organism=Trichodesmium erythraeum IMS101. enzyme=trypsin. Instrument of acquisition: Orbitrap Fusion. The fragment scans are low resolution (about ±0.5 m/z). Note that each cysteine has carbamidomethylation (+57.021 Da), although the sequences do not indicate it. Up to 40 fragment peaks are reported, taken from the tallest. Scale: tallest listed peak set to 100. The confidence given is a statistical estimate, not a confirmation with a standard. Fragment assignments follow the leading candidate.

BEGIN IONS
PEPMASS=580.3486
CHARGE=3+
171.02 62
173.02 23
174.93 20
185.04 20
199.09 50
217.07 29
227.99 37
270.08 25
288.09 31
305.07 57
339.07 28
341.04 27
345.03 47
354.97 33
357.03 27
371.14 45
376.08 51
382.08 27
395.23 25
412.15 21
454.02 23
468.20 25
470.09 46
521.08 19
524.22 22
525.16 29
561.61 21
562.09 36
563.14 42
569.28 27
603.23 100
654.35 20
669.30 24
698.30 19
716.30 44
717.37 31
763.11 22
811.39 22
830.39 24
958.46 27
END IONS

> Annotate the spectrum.
305.07 (y3+ +TGK); 376.08 (y4+ +A); 603.23 (y6+ +NL); 716.30 (y7+ +I); 958.46 (y9+ +EL); 199.09 (b2+ +VV); 270.08 (b3+ +A); 569.28 (b6+ +IAD); 288.09 (y3-NH3+); 698.30 (y7-H2O+); 382.08 (b8-H2O++); 171.02 (a2+); 811.39 (y8-H2O+ or y16-H2O++)

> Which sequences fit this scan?
VVAIADVIELINLATGK
Confidence: 99%

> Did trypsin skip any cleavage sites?
No site was missed.

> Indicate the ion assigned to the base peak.
The peak at m/z 603.23 is the ion y6+, which here means the last 6 residues (NLATGK), charge 1+.

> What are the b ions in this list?
b2, b3 and b6.

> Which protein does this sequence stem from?
histidine kinase (Tery_3244, Q10ZG5), residues 1025 to 1041.